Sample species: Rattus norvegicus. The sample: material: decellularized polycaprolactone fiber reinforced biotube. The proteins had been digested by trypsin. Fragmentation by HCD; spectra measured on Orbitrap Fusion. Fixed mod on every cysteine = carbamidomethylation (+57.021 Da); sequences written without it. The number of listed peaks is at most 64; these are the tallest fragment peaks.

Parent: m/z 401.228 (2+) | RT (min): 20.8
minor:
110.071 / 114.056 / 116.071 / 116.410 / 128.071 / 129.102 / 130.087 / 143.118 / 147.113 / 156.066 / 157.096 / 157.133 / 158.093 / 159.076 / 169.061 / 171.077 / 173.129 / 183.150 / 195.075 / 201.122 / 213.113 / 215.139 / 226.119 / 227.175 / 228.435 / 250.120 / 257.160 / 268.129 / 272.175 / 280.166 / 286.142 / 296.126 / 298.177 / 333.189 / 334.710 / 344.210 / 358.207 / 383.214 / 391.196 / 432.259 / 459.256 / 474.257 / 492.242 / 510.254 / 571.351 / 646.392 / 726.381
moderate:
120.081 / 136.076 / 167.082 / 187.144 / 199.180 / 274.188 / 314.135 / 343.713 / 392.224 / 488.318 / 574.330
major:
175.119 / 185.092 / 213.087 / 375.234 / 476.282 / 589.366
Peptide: DPLTTVR
Conf.: 99%
Modifications: none | Monoisotopic mass: 800.4392 Da | Share of listed intensity explained: 69% | Cleavages seen: 6 of 6 | Measured neutral mass: 800.441 Da | Cleavage: one end was not made by the enzyme | Order not shown by the fragments: none
Peak annotations: 175.12 (y1+), 274.19 (y2+), 375.23 (y3+), 476.28 (y4+), 589.37 (y5+), 343.71 (y6++), 213.09 (b2+), 158.09 (y1-NH3+), 257.16 (y2-NH3+), 358.21 (y3-NH3+), 459.26 (y4-NH3+), 571.35 (y5-H2O+), 334.71 (y6-H2O++), 195.08 (b2-H2O+), 510.25 (b5-H2O+), 185.09 (a2+), 298.18 (a3+), 392.22 (parent-H2O++), 173.13 (int(TV-CO)), 187.14 (int(LT-CO)), 201.12 (int(TV)), 215.14 (int(LT))